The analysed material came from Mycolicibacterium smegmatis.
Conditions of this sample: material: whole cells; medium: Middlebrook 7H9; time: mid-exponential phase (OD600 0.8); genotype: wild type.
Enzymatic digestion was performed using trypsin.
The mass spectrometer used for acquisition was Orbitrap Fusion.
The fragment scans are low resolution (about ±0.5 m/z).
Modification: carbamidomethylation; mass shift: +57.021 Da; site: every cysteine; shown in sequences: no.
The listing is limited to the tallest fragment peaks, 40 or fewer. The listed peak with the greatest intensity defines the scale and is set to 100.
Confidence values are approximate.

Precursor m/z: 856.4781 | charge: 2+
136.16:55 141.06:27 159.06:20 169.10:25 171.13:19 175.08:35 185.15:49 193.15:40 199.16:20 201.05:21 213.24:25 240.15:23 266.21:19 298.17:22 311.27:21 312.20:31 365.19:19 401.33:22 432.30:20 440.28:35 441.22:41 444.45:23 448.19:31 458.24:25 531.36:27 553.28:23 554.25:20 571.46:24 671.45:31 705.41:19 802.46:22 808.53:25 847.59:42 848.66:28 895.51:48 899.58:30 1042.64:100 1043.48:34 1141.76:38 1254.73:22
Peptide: QSLELVFSHGVAVVAR [0.99]
Precursor error: -0.0 ppm; Bond coverage: 8 of 15; Source protein: Adenylosuccinate lyase (purB, A0R4I6); Protein's organism: Mycolicibacterium smegmatis
Peaks accounted for:
* 175.08 = y1 +R
* 444.45 = y4 +VVA
* 671.45 = y7 +GVA
* 808.53 = y8 +H
* 895.51 = y9 +S
* 448.19 = y9²⁺
* 1042.64 = y10 +F
* 1141.76 = y11 +V
* 1254.73 = y12 +L
* 458.24 = b4
* 199.16 = b2-NH3
* 311.27 = b3-H2O
* 312.20 = b3-NH3
* 440.28 = b4-H2O
* 441.22 = b4-NH3
* 553.28 = b5-H2O
* 571.46 = b5 or y11²⁺
* 847.59 = parent-H2O²⁺
* 1043.48 = y10 isotope